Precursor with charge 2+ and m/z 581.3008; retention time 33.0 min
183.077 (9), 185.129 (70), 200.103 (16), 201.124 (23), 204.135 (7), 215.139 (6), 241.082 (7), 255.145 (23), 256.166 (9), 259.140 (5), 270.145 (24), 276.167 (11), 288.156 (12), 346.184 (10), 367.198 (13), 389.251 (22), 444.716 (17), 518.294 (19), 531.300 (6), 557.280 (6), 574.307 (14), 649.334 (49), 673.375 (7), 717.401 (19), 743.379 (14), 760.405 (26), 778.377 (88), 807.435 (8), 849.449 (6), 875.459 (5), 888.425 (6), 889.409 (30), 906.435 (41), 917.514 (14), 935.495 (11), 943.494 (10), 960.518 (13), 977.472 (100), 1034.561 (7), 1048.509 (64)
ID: IAAQEMELTR (confidence 0.99)
PTMs: none
Formula: C48H84N14O17S
Cleavages seen: 8 of 9
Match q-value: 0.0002
Observed mass: 1160.587 Da
Residues the ladder does not order: T9-R10
Assigned peaks:
ion	m/z
y(2)	276.17
y(3)	389.25
y(4)	518.29
y(5)	649.33
y(6)	778.38
y(7)	906.44
y(8)	977.47
y(9)	1048.51
b(2)	185.13
b(3)	256.17
y(2)-NH3	259.14
y(7)-H2O	888.43
y(7)-NH3	889.41
y(7)-H2O^2+	444.72
b(4)-NH3	367.20
int(AQ)	200.10
int(LT)	215.14

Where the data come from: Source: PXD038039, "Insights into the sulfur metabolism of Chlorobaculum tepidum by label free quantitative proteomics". Sampled organism(s): Chlorobaculum tepidum TLS. Recorded for this sample: material: extracellular sulfur globules; time: 40 hours post incubation. enzyme=trypsin. The technique used to fragment the peptides was HCD.